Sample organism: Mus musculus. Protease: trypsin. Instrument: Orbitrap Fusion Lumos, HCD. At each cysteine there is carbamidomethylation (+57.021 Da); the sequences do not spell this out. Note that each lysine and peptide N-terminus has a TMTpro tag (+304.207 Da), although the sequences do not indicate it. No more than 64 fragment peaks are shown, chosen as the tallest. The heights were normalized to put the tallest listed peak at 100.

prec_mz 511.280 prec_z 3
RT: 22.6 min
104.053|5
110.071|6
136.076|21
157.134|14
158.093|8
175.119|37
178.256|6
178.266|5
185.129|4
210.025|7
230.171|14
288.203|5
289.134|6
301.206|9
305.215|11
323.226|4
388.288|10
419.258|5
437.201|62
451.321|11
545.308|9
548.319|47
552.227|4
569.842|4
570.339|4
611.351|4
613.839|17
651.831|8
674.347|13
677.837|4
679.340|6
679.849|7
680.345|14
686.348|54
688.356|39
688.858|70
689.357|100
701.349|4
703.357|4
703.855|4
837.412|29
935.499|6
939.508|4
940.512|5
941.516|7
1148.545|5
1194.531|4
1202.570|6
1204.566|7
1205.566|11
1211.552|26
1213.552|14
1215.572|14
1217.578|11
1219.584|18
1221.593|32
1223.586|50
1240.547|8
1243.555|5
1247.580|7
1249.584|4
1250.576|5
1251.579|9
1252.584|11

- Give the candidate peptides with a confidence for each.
  NEKDMMR (confidence 0.99)

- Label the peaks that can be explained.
  175.119: y1
437.201: y3
552.227: y4
419.258: b1
548.319: b4(2+)
613.839: b5(2+)
158.093: y1-17
289.134: y2-17
104.053: immonium M
305.215: cleaved tag

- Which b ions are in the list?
  b1, b4 and b5.